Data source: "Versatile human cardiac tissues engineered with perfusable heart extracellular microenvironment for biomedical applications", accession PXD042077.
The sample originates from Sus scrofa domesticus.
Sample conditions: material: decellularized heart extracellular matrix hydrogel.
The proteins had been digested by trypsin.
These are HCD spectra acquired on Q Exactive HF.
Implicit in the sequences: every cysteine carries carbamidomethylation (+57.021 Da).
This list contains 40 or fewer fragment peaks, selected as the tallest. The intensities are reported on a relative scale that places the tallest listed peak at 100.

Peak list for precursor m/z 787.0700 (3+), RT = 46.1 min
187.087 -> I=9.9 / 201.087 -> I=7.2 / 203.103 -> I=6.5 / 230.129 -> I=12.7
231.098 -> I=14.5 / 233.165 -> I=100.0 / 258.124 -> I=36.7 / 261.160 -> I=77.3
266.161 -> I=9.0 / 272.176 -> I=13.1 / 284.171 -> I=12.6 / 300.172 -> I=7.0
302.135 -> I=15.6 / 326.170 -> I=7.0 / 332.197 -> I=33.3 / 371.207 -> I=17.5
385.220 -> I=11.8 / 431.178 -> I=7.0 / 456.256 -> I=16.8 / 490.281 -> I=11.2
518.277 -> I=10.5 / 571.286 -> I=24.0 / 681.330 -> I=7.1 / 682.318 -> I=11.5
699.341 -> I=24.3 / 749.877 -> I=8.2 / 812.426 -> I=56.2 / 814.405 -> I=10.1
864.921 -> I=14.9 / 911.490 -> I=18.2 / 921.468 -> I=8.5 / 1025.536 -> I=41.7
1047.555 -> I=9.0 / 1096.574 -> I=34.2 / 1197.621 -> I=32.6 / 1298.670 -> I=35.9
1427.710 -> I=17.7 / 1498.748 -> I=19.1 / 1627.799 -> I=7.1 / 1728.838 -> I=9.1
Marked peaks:
- 284.171: y2
- 385.220: y3
- 456.256: y4
- 571.286: y5
- 699.341: y6
- 812.426: y7
- 911.490: y8
- 1025.536: y9
- 1096.574: y10
- 1197.621: y11
- 1298.670: y12
- 1427.710: y13
- 1498.748: y14
- 749.877: y14^2+
- 1627.799: y15
- 814.405: y15^2+
- 1728.838: y16
- 864.921: y16^2+
- 921.468: y17^2+
- 261.160: b2
- 332.197: b3
- 518.277: b4
- 266.161: y2-H2O
- 681.330: y6-H2O
- 682.318: y6-NH3
- 233.165: a2
- 490.281: a4
- 201.087: int(EA)
- 203.103: int(TT)
- 230.129: int(AW-CO)
- 231.098: int(TE)
- 258.124: int(AW)
- 272.176: int(WL-CO)
- 300.172: int(WL)
- 302.135: int(TEA)
- 371.207: int(LAW)
- 431.178: int(TEAE)
Rank 1: FLAWLTEAETTANVLQDATHK, almost certain
Calculated monoisotopic mass: 2358.1856 Da
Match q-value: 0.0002
Order not fixed by the main ion series: F1-L2, H20-K21